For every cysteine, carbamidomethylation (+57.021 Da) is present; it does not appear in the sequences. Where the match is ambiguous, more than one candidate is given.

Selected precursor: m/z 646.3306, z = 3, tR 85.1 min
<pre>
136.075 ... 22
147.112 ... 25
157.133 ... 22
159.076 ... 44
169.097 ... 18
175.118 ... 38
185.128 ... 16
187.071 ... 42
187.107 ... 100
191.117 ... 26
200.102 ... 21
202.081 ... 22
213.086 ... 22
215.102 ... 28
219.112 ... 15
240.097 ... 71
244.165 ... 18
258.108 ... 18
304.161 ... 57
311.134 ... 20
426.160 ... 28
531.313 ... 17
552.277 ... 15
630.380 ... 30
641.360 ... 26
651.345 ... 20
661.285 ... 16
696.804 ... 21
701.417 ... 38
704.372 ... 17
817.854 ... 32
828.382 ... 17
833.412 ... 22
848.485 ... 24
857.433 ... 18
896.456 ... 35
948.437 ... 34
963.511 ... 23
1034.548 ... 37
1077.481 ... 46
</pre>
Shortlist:
#1 APDVDIKGPEIDIEGPSGK: 60%
#2 something unlisted: 40%
Neutral mass: 1935.970 Da
Labelled peaks: 147.112 = y1, 169.097 = b2, 187.107 = y2-NH3

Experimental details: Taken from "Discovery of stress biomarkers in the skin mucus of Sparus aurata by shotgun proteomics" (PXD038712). The biological source of the sample is Sparus aurata. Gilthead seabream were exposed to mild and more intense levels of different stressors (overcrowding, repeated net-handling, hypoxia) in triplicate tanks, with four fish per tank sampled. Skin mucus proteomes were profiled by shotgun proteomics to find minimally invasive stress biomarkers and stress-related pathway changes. Experimental condition: material: skin mucus; treatment: hypoxia. The proteins were cleaved with trypsin. Instrument for these spectra: Q Exactive.